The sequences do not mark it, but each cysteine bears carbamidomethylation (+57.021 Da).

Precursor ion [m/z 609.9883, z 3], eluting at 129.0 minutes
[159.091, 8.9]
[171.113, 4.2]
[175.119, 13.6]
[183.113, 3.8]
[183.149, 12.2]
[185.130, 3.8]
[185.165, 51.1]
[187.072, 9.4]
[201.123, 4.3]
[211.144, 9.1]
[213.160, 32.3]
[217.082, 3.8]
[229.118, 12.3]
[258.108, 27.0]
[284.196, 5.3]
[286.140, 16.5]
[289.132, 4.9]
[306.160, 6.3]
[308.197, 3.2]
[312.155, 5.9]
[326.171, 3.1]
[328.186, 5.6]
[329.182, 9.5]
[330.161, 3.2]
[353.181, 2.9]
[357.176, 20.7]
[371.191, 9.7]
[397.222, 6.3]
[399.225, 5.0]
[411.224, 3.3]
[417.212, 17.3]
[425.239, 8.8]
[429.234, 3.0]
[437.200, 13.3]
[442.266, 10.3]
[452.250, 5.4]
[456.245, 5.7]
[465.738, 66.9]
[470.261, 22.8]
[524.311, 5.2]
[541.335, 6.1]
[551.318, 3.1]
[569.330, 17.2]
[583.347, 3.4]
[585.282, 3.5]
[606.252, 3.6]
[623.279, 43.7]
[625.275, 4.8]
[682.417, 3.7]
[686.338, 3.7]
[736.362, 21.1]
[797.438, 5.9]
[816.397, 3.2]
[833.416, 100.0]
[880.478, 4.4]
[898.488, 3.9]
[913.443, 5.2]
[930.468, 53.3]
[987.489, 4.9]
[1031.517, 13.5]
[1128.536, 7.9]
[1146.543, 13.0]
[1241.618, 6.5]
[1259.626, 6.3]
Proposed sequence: VLAGEVLDTPPIWMMR, 99%
Monoisotopic mass: 1826.9423 Da | Explained intensity: 91% | Bond coverage: 13 of 15 | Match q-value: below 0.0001 | Source protein: Uroporphyrinogen decarboxylase (hemE, Q5LMB5) | Organism: Ruegeria pomeroyi | Observed mass: 1826.943 Da
Peak assignments: 175.119 -> y1 | 306.160 -> y2 | 437.200 -> y3 | 623.279 -> y4 | 736.362 -> y5 | 833.416 -> y6 | 417.212 -> y6^2+ | 930.468 -> y7 | 465.738 -> y7^2+ | 1031.517 -> y8 | 1146.543 -> y9 | 1259.626 -> y10 | 213.160 -> b2 | 284.196 -> b3 | 470.261 -> b5 | 569.330 -> b6 | 682.417 -> b7 | 797.438 -> b8 | 898.488 -> b9 | 289.132 -> y2-NH3 | 606.252 -> y4-NH3 | 816.397 -> y6-NH3 | 913.443 -> y7-NH3 | 1128.536 -> y9-H2O | 1241.618 -> y10-H2O | 452.250 -> b5-H2O | 551.318 -> b6-H2O | 880.478 -> b9-H2O | 185.165 -> a2 | 442.266 -> a5 | 541.335 -> a6 | 183.149 -> internal PI-CO | 185.130 -> internal LA | 187.072 -> internal GE | 201.123 -> internal EV-CO | 211.144 -> internal PI | 217.082 -> internal DT | 229.118 -> internal EV | 258.108 -> internal AGE | 286.140 -> internal GEV | 308.197 -> internal PPI | 328.186 -> internal VLD | 357.176 -> internal AGEV | 371.191 -> internal LAGE | 397.222 -> internal PIW | 399.225 -> internal GEVL | 429.234 -> internal VLDT | 159.091 -> Imm-W

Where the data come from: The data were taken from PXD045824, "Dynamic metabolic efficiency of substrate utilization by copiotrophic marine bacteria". The study covers Alteromonas macleodii and Ruegeria pomeroyi DSS-3. The sample: strain: DSS-3; material: cells; medium: acetate. Protease for the digest: trypsin. Instrument | Orbitrap Fusion.